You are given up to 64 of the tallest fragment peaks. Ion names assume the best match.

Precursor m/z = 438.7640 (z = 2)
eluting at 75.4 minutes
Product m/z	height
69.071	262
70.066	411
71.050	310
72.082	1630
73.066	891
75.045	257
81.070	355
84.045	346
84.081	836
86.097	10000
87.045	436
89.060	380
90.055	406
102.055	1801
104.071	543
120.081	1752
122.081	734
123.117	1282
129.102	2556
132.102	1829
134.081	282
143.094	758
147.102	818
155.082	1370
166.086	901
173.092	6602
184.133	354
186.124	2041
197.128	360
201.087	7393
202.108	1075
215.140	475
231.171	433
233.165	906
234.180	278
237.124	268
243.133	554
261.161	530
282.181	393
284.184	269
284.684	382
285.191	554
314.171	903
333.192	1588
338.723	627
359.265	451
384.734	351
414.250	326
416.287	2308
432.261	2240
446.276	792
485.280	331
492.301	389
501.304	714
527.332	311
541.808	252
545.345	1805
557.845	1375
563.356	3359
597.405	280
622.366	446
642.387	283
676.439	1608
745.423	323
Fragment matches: 132.10 y1 +L; 231.17 y2 +V; 359.27 y3 +K; 416.29 y4 +G; 563.36 y5 +F; 282.18 y5 2+; 676.44 y6 +I; 338.72 y6 2+; 201.09 b2 +AE; 314.17 b3 +I; 745.42 b7; 173.09 a2; 186.12 int. GK; 215.14 int. EI-CO; 233.17 int. IF-CO; 243.13 int. EI; 261.16 int. IF; 285.19 int. GKV; 333.19 int. FGK; 432.26 int. FGKV; 446.28 int. IFGK; 72.08 imm(V); 84.05 imm(E-H2O); 84.08 imm(K-NH3); 86.10 imm(L/I); 102.06 imm(E); 120.08 imm(F)
Match: AEIFGKVL [99%]
Chemical formula: C42H69N9O11
Theoretical neutral mass: 875.5117 Da
Share of listed intensity explained: 70%
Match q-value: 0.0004
Protein match: Importin-8 (IPO8, O15397)
Residues: 586-593
Organism: Homo sapiens
Precursor neutral mass: 875.513 Da
Order not shown by the fragments: A1-E2

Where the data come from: Sample species: Homo sapiens. No digest: the peptides were measured without adding a protease. Spectra were acquired by HCD fragmentation; the instrument was Q Exactive.